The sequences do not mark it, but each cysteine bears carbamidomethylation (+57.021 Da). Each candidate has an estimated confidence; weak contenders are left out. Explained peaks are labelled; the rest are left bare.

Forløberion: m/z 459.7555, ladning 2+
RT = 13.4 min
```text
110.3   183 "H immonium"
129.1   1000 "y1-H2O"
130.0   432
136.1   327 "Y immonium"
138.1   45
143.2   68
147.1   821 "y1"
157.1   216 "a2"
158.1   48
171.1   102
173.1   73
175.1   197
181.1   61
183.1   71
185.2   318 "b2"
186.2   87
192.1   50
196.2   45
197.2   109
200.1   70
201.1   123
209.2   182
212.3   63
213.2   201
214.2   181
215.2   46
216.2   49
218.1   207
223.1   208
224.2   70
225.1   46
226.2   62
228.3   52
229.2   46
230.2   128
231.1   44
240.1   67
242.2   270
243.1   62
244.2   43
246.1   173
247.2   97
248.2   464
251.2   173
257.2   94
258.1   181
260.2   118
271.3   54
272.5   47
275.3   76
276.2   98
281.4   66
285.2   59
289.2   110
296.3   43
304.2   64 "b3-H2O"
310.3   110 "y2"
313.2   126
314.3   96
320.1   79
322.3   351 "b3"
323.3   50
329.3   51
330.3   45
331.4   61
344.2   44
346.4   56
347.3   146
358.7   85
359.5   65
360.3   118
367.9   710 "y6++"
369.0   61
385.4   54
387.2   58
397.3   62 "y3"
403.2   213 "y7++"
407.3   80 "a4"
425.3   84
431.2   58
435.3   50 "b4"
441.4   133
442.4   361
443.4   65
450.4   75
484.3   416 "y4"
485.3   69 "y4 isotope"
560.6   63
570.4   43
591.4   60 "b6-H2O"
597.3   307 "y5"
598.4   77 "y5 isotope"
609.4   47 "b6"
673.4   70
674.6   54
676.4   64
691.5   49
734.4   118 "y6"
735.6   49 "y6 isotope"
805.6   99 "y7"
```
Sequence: LAHISSYK
P(correct): 99%
Explained intensity: 42% | Bonds covered: 7 of 7 | Protein match: Flagellar biosynthetic protein FliP (fliP, P57184) | Location: 287-294 | Observed mass: 917.496 Da | Order not fixed by the main ion series: none

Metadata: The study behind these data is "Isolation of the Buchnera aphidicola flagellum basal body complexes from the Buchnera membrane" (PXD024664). Taxon: Buchnera aphidicola str. APS (Acyrthosiphon pisum). Experimental condition: strain: APS (symbiont of Acyrthosiphon pisum); material: Buchnera cells isolated from pea aphids; host: Acyrthosiphon pisum line LSR1, 4th instar. Enzyme used for proteolysis: trypsin. Spectrometer: Orbitrap Fusion. Fragment masses are of low resolution, good to about 0.5 m/z.